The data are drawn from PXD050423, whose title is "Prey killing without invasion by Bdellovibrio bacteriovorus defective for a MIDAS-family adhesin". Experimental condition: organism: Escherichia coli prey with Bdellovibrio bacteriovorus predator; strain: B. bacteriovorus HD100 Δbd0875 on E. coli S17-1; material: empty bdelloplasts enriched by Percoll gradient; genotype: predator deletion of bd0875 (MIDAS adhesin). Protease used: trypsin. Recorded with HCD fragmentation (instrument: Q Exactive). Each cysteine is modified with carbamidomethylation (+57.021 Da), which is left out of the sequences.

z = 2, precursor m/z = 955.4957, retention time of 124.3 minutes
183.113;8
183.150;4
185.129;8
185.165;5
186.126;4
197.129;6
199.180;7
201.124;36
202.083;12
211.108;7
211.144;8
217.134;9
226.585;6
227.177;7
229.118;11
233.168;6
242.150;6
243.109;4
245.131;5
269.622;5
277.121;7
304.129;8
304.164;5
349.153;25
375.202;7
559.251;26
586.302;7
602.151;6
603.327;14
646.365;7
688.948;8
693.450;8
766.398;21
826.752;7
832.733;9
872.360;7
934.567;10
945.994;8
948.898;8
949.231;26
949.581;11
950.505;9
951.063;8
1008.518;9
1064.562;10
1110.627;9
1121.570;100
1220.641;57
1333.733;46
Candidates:
1) EVANYLVGNALYWIER (likely, 75%)
2) EVSNFLVGNALYWIER (long shot, 15%)
More than one sequence is compatible with the scan.
What each peak is, assuming the first: 1121.57 is y9, 1220.64 is y10, 1333.73 is y11, 201.12 is a2, 559.25 is b5-H2O, 349.15 is internal-ANY, 766.40 is y5, 603.33 is y4, 229.12 is b2, 1064.56 is y8, 950.51 is y7, 185.13 is internal-AL, 586.30 is y4-NH3, 211.11 is b2-H2O, 304.16 is y2, 243.11 is internal-GNA